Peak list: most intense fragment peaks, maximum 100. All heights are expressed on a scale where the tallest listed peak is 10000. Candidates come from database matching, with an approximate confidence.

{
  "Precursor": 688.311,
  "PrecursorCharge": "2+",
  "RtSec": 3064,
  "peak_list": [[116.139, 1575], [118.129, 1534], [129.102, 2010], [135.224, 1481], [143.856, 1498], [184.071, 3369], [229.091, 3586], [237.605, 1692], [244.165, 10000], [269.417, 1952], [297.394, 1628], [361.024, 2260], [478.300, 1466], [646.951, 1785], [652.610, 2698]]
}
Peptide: NNGEDNDM[+15.9949]LIPK (toss-up, 60%)
Neutral mass: 1374.607 Da
Fragment ions: 129.102 y1-H2O | 229.091 b2 | 244.165 y2

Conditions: The sample material stems from Bacillus atrophaeus ATCC 9372. Experimental condition: strain: ATCC 9372; material: spores; extract: SDS-PAGE single band, trypsin digest. For digestion, trypsin was used. MS/MS acquired on Q Exactive HF.